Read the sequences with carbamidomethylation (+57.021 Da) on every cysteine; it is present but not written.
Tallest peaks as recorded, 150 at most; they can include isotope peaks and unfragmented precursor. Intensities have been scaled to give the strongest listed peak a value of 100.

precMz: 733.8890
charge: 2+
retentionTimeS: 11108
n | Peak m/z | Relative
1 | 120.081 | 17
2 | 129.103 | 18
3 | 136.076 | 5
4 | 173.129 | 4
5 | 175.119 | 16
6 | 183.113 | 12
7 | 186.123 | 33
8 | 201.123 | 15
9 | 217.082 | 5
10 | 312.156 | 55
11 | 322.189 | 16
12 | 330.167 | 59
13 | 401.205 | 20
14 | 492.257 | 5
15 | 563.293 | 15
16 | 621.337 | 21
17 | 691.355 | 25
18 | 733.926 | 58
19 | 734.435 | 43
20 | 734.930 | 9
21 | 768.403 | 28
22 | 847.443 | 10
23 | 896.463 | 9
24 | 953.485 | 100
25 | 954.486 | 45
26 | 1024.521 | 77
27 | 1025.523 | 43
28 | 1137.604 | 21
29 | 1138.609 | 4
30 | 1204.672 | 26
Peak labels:
120.081  imm F
173.129  a2
175.119  y1
183.113  b2-H2O
201.123  b2
217.082  int(SE)
312.156  b3-H2O
322.189  y2
330.167  b3
401.205  int(SELA)
621.337  y5
768.403  y6
896.463  y7
953.485  y8
954.486  y8 iso1
1024.521  y9
1025.523  y9 iso1
1137.604  y10
1138.609  y10 iso1
Candidate: ISELAGQFGLEFR
Confidence: leaning
Close rivals: LSELAGQFGLEFR - doubtful
These differ only by I and L, which have the same mass.
Observed mass: 1465.763 Da

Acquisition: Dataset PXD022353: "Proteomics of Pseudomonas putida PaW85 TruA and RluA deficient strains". The sample was sourced from Pseudomonas putida KT2440. Conditions of this sample: strain: PaW85 (KT2440 isogenic); material: whole cells; genotype: truA deletion; medium: M9 glucose + casamino acids; time: mid-log phase. Digestion of the proteins employed trypsin. The mass spectrometer was LTQ Orbitrap XL.